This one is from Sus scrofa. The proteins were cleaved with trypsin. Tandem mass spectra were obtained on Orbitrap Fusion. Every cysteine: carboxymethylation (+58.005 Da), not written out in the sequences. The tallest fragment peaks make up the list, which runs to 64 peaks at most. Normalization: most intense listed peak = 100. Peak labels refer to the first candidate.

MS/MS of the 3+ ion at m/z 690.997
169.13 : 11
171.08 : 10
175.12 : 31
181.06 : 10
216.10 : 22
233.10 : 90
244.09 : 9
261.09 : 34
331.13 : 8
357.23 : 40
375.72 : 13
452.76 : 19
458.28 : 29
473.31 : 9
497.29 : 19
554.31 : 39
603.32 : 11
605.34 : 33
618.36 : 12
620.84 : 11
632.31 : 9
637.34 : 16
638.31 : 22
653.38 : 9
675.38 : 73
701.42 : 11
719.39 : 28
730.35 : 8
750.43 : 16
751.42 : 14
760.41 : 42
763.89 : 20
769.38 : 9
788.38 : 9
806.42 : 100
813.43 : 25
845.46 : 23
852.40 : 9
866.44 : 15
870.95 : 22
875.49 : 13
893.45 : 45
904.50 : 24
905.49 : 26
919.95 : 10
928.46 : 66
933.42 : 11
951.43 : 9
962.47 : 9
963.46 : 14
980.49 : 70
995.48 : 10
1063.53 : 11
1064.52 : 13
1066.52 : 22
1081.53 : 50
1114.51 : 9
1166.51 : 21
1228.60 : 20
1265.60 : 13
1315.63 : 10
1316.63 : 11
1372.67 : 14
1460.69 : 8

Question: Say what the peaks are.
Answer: {"175.12": "y1", "618.36": "y6", "675.38": "y7", "806.42": "y8", "905.49": "y9", "763.89": "y14++", "813.43": "y15++", "870.95": "y16++", "928.46": "y17++", "216.10": "b2", "331.13": "b3", "951.43": "b8", "1166.51": "b10", "1265.60": "b11", "919.95": "y17-NH3++", "933.42": "b8-H2O"}

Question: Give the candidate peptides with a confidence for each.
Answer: SQDDVSRYSQVMGSSGIVR [very high, 99%]